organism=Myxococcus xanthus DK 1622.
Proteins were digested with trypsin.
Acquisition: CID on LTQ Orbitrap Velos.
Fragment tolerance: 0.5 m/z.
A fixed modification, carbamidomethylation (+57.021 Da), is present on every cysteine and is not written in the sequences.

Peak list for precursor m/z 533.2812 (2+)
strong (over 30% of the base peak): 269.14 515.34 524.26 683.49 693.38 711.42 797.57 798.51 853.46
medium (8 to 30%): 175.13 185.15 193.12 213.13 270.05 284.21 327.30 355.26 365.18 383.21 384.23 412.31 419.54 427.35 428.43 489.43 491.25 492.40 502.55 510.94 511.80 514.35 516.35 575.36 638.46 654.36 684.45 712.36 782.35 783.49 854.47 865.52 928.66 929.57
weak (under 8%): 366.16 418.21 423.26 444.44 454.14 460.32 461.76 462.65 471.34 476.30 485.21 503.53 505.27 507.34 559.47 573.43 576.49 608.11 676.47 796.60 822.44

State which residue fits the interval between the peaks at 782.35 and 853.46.
The interval measures 71.11 and matches alanine (A), residue mass 71.04.

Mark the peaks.
175.13 (y1), 491.25 (y4), 654.36 (y5), 711.42 (y6), 782.35 (y7), 853.46 (y8), 427.35 (y8++), 213.13 (b2), 284.21 (b3), 355.26 (b4), 412.31 (b5), 575.36 (b6), 185.15 (a2), 327.30 (a4), 524.26 (precursor-H2O++), 492.40 (y4 M+1), 712.36 (y6 M+1), 783.49 (y7 M+1), 854.47 (y8 M+1)

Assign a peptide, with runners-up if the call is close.
LVAAGYGQMR - 90% / HMNPAQVLR - 5%

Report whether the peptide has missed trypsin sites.
Missed sites: 0.

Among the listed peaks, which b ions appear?
b2, b3, b4, b5 and b6.

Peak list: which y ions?
y1, y4, y5, y6, y7 and y8.

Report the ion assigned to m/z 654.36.
The ion y5 accounts for m/z 654.36: the last 5 residues (YGQMR), charge 1+.